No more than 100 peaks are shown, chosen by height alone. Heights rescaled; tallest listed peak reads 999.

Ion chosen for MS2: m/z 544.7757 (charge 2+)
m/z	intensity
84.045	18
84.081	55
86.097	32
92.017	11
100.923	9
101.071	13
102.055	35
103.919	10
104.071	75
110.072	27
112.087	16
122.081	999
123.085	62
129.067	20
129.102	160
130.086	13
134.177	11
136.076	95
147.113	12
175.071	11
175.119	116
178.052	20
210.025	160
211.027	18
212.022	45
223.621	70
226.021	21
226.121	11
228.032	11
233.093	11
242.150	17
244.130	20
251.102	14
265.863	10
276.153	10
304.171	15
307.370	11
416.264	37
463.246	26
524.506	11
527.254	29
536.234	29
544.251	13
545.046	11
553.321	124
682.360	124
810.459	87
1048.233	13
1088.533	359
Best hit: YDKEHQIR [confident]
Modified residues: none; Molecular formula: C47H73N15O15; Monoisotopic mass: 1087.5411 Da; Error: -3.9 ppm; Explained intensity: 27%; Bond coverage: 6 of 7; From protein: Phosphomannomutase (SEC53, P07283); Observed mass: 1087.537 Da
Fragment assignments: y1 at 175.119, y3 at 416.264, y4 at 553.321, y5 at 682.360, y6 at 810.459, y7++ at 463.246, b4 at 536.234, a2 at 251.102, immonium E-H2O at 84.045, immonium K-NH3 at 84.081, immonium L/I at 86.097, immonium Q at 101.071, immonium E at 102.055, immonium H at 110.072, immonium R-NH3 at 112.087, immonium Y at 136.076

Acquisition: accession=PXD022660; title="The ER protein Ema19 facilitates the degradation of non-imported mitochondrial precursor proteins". Organisms in this study: Chlamydomonas reinhardtii and Saccharomyces cerevisiae. The sample: material: cell lysate; medium: full medium with 2% glucose; extract: GFP-Trap co-immunoprecipitation, on-bead tryptic digest. The protease used was trypsin. Spectrometer: Q Exactive HF. Processing: isotope clusters collapsed and converted to charge 1; other peaks left as measured.